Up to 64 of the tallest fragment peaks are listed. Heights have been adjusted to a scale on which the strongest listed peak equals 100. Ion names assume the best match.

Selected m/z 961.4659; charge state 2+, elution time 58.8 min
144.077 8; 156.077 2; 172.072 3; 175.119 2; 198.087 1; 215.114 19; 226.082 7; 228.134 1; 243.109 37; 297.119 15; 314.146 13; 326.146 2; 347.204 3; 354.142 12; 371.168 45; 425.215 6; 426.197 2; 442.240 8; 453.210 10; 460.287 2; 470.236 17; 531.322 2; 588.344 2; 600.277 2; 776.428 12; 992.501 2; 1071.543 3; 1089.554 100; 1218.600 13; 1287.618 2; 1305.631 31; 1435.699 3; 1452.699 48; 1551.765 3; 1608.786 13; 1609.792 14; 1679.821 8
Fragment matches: y1 = 175.119; y3 = 347.204; y4 = 460.287; y5 = 531.322; y6 = 588.344; y8 = 776.428; y10 = 992.501; y11 = 1089.554; y12 = 1218.600; y13 = 1305.631; y14 = 1452.699; y15 = 1551.765; y16 = 1608.786; y17 = 1679.821; b1 = 172.072; b2 = 243.109; b3 = 314.146; b4 = 371.168; b5 = 470.236; y11-H2O = 1071.543; y13-H2O = 1287.618; b2-NH3 = 226.082; b3-NH3 = 297.119; b4-NH3 = 354.142; b5-NH3 = 453.210; b6-NH3 = 600.277; a1 = 144.077; a2 = 215.114; a5 = 442.240; int AGV = 228.134; y16 isotope = 1609.792
Possible peptides:
  [+57.0215]-NAAGVFSEPSESTGAITAR	70%
  other	30%

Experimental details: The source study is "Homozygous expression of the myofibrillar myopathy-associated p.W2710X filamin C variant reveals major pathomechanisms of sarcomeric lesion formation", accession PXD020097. The specimen is from Mus musculus. Sample conditions: material: soleus muscle fiber sarcoplasm, laser-microdissected; extract: tryptic digest. Digest: trypsin. Data acquired on Q Exactive.